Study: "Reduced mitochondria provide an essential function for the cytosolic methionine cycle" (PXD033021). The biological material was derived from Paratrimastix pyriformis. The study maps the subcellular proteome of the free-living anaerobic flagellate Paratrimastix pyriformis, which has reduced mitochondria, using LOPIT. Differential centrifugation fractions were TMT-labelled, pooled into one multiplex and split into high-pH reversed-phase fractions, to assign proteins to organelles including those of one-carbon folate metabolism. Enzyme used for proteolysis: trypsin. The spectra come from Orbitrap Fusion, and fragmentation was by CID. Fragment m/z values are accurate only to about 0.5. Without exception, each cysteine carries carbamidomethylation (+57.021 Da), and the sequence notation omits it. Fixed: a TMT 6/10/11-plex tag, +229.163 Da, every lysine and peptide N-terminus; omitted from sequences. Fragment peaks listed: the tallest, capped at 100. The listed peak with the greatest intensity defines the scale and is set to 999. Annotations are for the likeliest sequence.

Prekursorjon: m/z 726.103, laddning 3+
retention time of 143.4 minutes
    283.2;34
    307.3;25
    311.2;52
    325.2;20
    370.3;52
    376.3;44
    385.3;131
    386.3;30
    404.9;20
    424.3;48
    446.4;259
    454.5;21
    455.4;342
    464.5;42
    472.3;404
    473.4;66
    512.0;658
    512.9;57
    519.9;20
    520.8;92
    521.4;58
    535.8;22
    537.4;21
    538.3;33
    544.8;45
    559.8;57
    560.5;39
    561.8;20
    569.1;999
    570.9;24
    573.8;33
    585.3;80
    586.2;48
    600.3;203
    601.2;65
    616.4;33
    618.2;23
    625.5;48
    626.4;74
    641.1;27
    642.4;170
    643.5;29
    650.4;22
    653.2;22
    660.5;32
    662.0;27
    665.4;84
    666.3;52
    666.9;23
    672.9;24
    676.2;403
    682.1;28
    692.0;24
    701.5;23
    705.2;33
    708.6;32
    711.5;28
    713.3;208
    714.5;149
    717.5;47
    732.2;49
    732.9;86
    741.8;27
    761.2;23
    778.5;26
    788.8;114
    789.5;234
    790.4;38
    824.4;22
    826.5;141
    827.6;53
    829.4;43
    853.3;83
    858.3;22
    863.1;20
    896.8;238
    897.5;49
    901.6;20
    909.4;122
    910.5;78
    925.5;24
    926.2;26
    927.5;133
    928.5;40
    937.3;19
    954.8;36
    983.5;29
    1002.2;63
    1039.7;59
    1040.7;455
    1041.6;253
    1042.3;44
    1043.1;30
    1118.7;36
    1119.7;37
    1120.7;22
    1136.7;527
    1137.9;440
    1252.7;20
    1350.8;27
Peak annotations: 385.3 -> y3, 386.3 -> y3 iso1, 472.3 -> y4 or b2, 569.1 -> y11++, 600.3 -> y5, 601.2 -> y5 iso1, 626.4 -> b11++, 642.4 -> b4, 643.5 -> b4 iso1, 676.2 -> y13++ or b12++, 713.3 -> y6, 732.9 -> b13++, 789.5 -> b14++, 826.5 -> y7 or b6, 853.3 -> b15++ or y17++, 896.8 -> b16++, 909.4 -> y18++ or b7-H2O, 925.5 -> y8, 927.5 -> b7, 928.5 -> b7 iso1, 1039.7 -> y10, 1040.7 -> b8, 1041.6 -> b8 iso1, 1136.7 -> y11, 1137.9 -> y11 iso1
Possible sequences:
1. ELLGPSTLPGGVILQSPLR, probability 0.99
Elemental formula: C96[13C]4H171N24[15N]O28
Theoretical neutral mass: 2175.2830 Da
Matched intensity: 58%
Backbone bonds with an ion: 8 of 18
Protein match: Uncharacterized protein (PAPYR_13262, A0ABQ8U5I0)
Organism: Paratrimastix pyriformis
Observed mass: 2175.287 Da
Order taken from the database: E1-G4, P5-T7, V12-I13, Q15-S16, P17-R19